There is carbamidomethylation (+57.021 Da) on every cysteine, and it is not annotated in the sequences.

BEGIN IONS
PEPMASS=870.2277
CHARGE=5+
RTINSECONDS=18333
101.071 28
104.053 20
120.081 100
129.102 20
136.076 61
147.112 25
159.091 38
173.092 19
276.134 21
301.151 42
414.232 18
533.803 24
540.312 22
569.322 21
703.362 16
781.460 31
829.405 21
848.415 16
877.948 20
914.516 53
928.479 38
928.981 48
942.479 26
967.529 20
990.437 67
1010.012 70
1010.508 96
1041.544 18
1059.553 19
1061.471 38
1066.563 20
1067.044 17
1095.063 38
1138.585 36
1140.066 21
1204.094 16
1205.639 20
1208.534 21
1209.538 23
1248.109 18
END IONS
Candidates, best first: {"TAQITSTGSLVFQNFEESMSGIYTCFLEYKPTVEEIVK": 0.90}
Modifications: only the fixed ones
Elemental formula: C195H300N44O64S2
Theoretical neutral mass: 4346.1014 Da
Error: +0.2 ppm
Share of listed intensity explained: 69%
Bond coverage: 14 of 37
Protein match: Zona pellucida-binding protein 1 (ZPBP, Q9BS86)
Identified fragments: y1 at 147.11, y8 at 914.52, y14++ at 877.95, y15++ at 928.48, y16++ at 1010.01, y17++ at 1066.56, y18++ at 1095.06, y19++ at 1138.59, y20++ at 1204.09, b2 at 173.09, b3 at 301.15, b4 at 414.23, b7 at 703.36, b11 at 1059.55, y1-H2O at 129.10, b9-H2O at 829.41, b10-H2O at 942.48, b11-H2O at 1041.54, internal FQ at 276.13, imm(Q) at 101.07, imm(M) at 104.05, imm(F) at 120.08, imm(Y) at 136.08, y15++ 13C at 928.98, y16++ 13C at 1010.51

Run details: Organism of origin: Homo sapiens. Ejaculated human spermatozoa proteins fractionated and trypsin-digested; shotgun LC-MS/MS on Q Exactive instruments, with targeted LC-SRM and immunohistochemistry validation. Conditions of this sample: material: ejaculated spermatozoa. Peptides were generated by digestion with trypsin. Fragmented by HCD.